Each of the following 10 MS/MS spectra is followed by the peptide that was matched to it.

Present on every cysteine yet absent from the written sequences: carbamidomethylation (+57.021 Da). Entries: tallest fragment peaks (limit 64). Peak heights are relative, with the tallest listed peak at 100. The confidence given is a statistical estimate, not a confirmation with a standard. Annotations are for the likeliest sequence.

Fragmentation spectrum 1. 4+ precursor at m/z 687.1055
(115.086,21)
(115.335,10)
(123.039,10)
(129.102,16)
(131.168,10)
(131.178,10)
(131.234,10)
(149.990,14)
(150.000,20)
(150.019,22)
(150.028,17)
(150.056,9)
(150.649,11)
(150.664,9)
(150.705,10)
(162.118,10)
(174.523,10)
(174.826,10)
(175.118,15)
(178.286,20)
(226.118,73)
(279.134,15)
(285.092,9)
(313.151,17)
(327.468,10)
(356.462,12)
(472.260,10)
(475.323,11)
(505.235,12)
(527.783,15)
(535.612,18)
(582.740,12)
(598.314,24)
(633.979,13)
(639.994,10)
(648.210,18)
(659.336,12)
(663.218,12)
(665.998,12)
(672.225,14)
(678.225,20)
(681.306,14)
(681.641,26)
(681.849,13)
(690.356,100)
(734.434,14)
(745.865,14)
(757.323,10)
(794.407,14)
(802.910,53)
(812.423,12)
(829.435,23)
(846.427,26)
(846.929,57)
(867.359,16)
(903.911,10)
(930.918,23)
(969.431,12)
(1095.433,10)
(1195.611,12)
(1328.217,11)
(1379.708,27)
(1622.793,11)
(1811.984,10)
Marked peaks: y12 2+ 690.356, y14 2+ 802.910, y12 1379.708, y15 2+ 846.427, y10 2+ 598.314, b8 829.435, y14 3+ 535.612, int PQS 313.151, y1-H2O 129.102, b10 2+ 527.783, y13-NH3 2+ 745.865, y6 734.434, y14-NH3 2+ 794.407, y12-NH3 2+ 681.849, y10 1195.611, b8-NH3 812.423
Candidates, best first:
  AVKDTLSNPQSPQPSPYNSPKPQHK (0.90)
Mods: none
Bond coverage: 6 of 24
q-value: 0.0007
Protein: E3 ubiquitin-protein ligase NEDD4-like (NEDD4L, Q96PU5)
Residues: 469-493
Taxon: Homo sapiens

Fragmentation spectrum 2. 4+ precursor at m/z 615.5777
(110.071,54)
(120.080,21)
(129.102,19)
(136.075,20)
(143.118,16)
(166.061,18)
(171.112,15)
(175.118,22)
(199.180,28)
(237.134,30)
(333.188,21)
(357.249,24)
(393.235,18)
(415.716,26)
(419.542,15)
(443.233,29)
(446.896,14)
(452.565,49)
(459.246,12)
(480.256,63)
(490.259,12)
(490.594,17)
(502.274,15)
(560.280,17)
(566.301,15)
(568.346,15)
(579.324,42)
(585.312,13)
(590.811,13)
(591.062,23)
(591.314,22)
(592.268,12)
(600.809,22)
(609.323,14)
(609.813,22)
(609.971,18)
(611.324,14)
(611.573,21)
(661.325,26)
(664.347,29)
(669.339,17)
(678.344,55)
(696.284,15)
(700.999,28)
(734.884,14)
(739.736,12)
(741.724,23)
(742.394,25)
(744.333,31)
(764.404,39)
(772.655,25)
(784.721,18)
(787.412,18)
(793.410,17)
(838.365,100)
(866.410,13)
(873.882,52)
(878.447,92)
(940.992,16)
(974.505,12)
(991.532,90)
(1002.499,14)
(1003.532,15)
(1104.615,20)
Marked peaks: y8 878.447, y9 991.532, y4 480.256, b12 2+ 678.344, immonium H 110.071, b12 3+ 452.565, y5 579.324, y7 764.404, b2 237.134, b7 2+ 415.716, y21 4+ M+1 591.062, y20 3+ 741.724, y21 4+ M+2 591.314, b11-H2O 2+ 600.809, b11 2+ 609.813, y1 175.118, immonium F 120.080, y3 333.188, prec-NH3 4+ M+1 611.573, y10 1104.615, y21 3+ 787.412, b3 393.235, b12-H2O 2+ 669.339, b13 3+ M+1 490.594, b17 2+ 940.992, b10 2+ 566.301, prec-NH3 4+ 611.324, b13 2+ 734.884, y21 4+ 590.811, b13 3+ 490.259, y9-NH3 974.505
Candidates, best first:
  VHRPPQDLSTSHILNGQVFASR (0.99)
Mods: none
Bond coverage: 14 of 21
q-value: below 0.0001
Protein: Integral membrane protein GPR137 (GPR137, Q96N19)
Residues: 297-318
Taxon: Homo sapiens

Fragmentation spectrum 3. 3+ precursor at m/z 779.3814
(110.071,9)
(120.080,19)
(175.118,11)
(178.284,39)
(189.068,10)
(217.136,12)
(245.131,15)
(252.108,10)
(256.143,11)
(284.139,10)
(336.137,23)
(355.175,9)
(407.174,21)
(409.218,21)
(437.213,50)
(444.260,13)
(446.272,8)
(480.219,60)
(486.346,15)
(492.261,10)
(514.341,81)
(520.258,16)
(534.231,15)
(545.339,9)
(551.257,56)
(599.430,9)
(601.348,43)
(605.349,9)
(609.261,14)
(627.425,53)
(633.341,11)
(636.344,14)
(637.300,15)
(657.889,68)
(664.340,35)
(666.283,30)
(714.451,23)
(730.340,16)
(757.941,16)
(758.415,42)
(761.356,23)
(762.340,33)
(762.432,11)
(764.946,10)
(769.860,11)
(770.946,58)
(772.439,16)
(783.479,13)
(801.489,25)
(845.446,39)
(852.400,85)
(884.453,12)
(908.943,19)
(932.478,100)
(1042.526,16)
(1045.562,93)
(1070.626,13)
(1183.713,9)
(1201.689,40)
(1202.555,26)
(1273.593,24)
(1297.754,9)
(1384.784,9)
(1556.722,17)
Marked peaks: y15 2+ 852.400, y11 1202.555, y12 1273.593, b3 336.137, b4 407.174, y16 2+ 908.943, immonium F 120.080, y14 1556.722, y10 1042.526, y13 2+ 730.340, b5 520.258, y12 2+ 637.300, y8 884.453, y1 175.118, y14-H2O 2+ 769.860, b6 633.341, a5 492.261, b2 189.068, y5 545.339, int PWA 355.175, immonium H 110.071, a6 605.349, y4 446.272
Candidates, best first:
  GMFALLFPWACGTHSDVLASR (0.99)
Mods: only the fixed ones
Bond coverage: 14 of 20
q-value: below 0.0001
Protein: TBC1 domain family member 9 (TBC1D9, Q6ZT07)
Residues: 873-893
Taxon: Homo sapiens

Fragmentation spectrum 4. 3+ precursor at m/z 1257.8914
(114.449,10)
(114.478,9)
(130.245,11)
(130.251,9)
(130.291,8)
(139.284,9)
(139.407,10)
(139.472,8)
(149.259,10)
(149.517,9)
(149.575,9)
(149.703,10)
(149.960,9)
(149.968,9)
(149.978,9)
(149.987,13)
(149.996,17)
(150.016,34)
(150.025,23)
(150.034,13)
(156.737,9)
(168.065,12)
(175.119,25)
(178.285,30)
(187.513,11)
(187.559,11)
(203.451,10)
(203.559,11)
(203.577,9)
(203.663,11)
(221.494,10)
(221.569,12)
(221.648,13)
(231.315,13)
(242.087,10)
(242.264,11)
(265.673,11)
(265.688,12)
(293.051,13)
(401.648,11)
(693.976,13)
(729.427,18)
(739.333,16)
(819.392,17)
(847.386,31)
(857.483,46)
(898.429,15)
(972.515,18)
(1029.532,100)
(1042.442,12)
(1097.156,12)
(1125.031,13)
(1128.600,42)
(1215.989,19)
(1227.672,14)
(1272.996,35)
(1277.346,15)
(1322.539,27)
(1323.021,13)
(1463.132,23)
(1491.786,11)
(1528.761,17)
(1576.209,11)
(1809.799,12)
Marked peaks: y11 1029.532, y9 857.483, y12 1128.600, b23 2+ 1272.996, b7 847.386, b24 2+ 1322.539, y1 175.119, y29 2+ 1463.132, y7 729.427, y10 972.515, y16 1528.761, a7 819.392, b13 2+ 739.333, y13 1227.672, b16 1809.799, b19 2+ 1042.442
Candidates, best first:
  LVHDMNHPPSGEYFGQCGGCGEDVVGDGAGVVALDR (0.90)
Mods: only the fixed ones
Bond coverage: 12 of 35
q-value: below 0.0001
Protein: Thyroid receptor-interacting protein 6 (TRIP6, Q15654)
Residues: 263-298
Taxon: Homo sapiens

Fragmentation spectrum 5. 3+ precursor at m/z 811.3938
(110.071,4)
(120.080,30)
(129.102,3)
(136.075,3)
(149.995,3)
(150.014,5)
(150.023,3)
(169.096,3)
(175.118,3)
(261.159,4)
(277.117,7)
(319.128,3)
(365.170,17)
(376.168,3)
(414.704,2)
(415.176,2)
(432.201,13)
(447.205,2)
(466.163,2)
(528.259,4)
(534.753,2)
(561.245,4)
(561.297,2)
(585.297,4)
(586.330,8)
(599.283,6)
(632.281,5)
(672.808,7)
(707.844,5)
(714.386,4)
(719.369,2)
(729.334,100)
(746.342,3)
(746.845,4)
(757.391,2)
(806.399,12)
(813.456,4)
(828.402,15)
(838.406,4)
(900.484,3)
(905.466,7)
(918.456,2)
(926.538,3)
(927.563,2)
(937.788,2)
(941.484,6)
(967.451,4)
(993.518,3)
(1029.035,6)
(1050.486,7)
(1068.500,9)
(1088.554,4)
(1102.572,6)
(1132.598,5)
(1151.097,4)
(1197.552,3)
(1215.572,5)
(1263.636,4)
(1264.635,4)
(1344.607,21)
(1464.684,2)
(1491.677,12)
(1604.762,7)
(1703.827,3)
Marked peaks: y6 729.334, immonium F 120.080, b11 1344.607, y6 2+ 365.170, y7 828.402, y3 432.201, b12 1491.677, b9 1068.500, b13 1604.762, b11 2+ 672.808, b9-H2O 1050.486, int FE 277.117, y8 941.484, b10-H2O 2+ 599.283, y5 632.281, b10 1215.572, b12 2+ M+1 746.845, y4 561.245, y9 1088.554, b7 838.406, int LF 261.159, b8 967.451, immonium H 110.071, int PA 169.096, y1 175.118, b12 2+ 746.342, b10-H2O 1197.552, b14 1703.827, y3-NH3 415.176, y7 2+ 414.704, b9 2+ 534.753
Candidates, best first:
  DLHPLFDETFEFLVPAEPCR (0.99)
Mods: only the fixed ones
Bond coverage: 12 of 19
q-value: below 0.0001
Protein: Protein unc-13 homolog D (UNC13D, Q70J99)
Residues: 974-993
Taxon: Homo sapiens

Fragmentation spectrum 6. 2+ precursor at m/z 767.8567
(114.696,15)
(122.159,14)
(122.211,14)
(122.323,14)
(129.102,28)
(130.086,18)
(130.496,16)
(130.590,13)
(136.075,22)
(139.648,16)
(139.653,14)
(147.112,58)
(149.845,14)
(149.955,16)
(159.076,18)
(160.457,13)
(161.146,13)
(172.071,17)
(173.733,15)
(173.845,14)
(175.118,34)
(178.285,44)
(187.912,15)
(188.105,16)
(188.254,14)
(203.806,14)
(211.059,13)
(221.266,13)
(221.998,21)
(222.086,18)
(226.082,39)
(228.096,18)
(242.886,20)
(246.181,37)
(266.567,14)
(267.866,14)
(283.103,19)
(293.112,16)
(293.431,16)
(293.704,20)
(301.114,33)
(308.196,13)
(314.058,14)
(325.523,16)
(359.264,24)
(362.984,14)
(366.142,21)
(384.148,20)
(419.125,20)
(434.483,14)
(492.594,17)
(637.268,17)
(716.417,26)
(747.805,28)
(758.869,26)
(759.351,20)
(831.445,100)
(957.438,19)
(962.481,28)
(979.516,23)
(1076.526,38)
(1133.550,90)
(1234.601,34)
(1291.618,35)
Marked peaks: y7 831.445, y10 1133.550, y1 147.112, b2-H2O 226.082, y9 1076.526, y2 246.181, y12 1291.618, y11 1234.601, b3 301.114, y8 962.481, y1-H2O 129.102, y6 716.417, y3 359.264, b4-H2O 384.148, b3-H2O 283.103, int GT 159.076, y1-NH3 130.086, int NG 172.071
Candidates, best first:
  ENGTGNMDEDLLVK (0.99)
Mods: none
Bond coverage: 10 of 13
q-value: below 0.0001
Protein: Condensin-2 complex subunit D3 (NCAPD3, P42695)
Residues: 842-855
Taxon: Homo sapiens

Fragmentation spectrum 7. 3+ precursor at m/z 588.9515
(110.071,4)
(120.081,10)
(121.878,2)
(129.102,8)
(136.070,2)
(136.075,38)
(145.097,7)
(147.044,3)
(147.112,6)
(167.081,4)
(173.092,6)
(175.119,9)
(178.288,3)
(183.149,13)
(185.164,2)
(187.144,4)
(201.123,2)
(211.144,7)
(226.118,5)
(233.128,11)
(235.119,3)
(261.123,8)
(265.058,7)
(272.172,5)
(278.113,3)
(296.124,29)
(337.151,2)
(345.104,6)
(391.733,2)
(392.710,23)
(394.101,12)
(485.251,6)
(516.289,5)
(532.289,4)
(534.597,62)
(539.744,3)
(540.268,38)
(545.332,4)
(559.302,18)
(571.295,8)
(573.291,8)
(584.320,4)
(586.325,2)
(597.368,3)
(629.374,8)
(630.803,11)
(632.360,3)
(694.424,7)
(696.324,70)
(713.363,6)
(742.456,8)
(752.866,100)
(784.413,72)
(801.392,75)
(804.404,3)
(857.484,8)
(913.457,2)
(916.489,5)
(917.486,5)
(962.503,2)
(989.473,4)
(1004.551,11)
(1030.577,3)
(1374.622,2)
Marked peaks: y11 2+ 752.866, y12 2+ 801.392, y10 2+ 696.324, y12 3+ 534.597, immonium Y 136.075, int PL-CO 183.149, a2 233.128, y9 2+ 630.803, immonium F 120.081, y1 175.119, y8 2+ 573.291, b2 261.123, int PL 211.144, y3 485.251, y5 713.363, y4 584.320, y7 989.473, y10-NH3 1374.622
Candidates, best first:
  YPLMDRFEEVYFR (0.99)
Mods: none
Bond coverage: 10 of 12
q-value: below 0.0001
Protein: Interleukin-17 receptor A (IL17RA, Q96F46)
Residues: 523-535
Taxon: Homo sapiens

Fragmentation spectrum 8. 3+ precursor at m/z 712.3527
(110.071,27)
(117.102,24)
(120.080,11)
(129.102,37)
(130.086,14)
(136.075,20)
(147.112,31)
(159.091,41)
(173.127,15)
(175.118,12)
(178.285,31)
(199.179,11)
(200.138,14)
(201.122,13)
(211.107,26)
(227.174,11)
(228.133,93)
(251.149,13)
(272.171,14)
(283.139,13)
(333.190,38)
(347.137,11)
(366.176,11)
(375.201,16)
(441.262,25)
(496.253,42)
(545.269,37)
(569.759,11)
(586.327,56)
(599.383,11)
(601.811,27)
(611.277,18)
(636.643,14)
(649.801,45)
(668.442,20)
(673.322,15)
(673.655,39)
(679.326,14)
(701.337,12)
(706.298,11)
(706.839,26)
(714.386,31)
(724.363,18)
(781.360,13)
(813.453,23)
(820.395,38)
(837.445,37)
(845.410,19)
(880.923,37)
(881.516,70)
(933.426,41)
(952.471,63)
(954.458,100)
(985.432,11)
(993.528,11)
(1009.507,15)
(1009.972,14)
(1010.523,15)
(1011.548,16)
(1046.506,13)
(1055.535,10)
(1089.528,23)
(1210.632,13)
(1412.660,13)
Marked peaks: y15 2+ 954.458, b2 228.133, y7 952.471, b11 2+ 649.801, y3 496.253, immonium W 159.091, b8 933.426, b14 2+ 820.395, y2 333.190, y8 2+ 545.269, y1-H2O 129.102, y6 837.445, y14 2+ 880.923, y1 147.112, immonium H 110.071, y9 2+ 601.811, b2-NH3 211.107, y8 1089.528, immonium Y 136.075, y13 2+ 845.410, y4 611.277, y5 724.363, b3 375.201, y1-NH3 130.086, y15 3+ 636.643, y16 3+ 679.326, y16-NH3 2+ 1009.972, a2 200.138, int LH 251.149, b9 1046.506, y12 2+ 781.360, immonium F 120.080, int IL-CO 199.179, int IL 227.174, int DLH 366.176
Candidates, best first:
  VQFAKDEDLHDILDYWK (0.99)
Mods: none
Bond coverage: 14 of 16
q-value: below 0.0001

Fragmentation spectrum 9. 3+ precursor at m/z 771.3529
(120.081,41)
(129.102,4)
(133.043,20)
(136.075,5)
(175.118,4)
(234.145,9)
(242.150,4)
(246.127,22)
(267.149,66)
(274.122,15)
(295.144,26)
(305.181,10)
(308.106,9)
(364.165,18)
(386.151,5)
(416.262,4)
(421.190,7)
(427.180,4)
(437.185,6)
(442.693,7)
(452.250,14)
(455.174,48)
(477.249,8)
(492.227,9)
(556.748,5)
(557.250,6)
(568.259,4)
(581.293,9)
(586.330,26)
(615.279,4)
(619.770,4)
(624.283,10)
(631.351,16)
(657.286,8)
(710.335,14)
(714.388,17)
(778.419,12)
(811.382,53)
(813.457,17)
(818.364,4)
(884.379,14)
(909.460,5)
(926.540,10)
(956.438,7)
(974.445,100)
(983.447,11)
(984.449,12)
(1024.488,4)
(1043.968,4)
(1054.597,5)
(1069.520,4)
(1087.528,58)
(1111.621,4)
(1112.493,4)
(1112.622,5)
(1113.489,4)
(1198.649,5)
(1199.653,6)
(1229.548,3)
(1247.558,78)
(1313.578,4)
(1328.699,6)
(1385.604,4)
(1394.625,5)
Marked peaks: immonium F 120.081, immonium C(cam) 133.043, y6 631.351, y7 778.419, y12 2+ 657.286, y8 909.460, y20-NH3 2+ 1112.493, y4 416.262, y1 175.118, y12 1313.578, y9 1024.488, b13-H2O 1385.604
Candidates, best first:
  AILQENGCLSDSDMFSQAGLR (0.90)
Mods: only the fixed ones
Bond coverage: 7 of 20
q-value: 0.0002
Protein: Leucine-rich PPR motif-containing protein, mitochondrial (LRPPRC, P42704)
Residues: 493-513
Taxon: Homo sapiens

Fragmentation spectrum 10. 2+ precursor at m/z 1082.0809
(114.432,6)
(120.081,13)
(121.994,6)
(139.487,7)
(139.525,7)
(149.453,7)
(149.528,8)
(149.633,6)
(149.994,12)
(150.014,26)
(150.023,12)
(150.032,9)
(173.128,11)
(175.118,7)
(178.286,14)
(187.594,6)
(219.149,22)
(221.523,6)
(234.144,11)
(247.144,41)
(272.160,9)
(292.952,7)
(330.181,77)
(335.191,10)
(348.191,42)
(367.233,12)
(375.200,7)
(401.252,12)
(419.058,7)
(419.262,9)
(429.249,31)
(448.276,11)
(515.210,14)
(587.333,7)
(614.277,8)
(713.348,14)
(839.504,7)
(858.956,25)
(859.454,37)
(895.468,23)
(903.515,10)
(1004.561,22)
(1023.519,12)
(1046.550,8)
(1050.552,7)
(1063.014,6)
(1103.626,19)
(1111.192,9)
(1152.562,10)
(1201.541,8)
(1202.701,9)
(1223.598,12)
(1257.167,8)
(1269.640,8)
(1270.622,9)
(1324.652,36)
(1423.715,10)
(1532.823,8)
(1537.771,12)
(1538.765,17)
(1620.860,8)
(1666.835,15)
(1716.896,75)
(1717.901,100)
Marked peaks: y16 M+1 1717.901, b3-H2O 330.181, y16 1716.896, b3 348.191, b2 247.144, y16 2+ M+1 859.454, b4-H2O 429.249, y16 2+ 858.956, y9 1004.561, a2 219.149, y10 1103.626, int PSSNE 515.210, immonium F 120.081, y2 234.144, y4 448.276, y8 903.515, y3 335.191, y11 1202.701, y14 1532.823, int PSSNEV 614.277
Candidates, best first:
  FVTVPSSNEVVTNLEVLTSK (0.99)
Mods: none
Bond coverage: 11 of 19
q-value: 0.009
Protein: Spatacsin (SPG11, Q96JI7)
Residues: 1964-1983
Taxon: Homo sapiens

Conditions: In terms of species, the sample is from Homo sapiens. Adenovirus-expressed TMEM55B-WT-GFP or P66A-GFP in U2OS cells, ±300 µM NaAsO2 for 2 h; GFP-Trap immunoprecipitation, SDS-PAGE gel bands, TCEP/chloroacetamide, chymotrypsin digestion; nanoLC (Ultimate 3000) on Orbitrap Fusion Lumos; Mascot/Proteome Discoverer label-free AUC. Recorded for this sample: strain: U2OS; material: cells; genotype: overexpression of TMEM55B-GFP; extract: GFP immunoprecipitation, gel bands. The peptide ions were fragmented by HCD; the mass spectrometer was Orbitrap Fusion Lumos.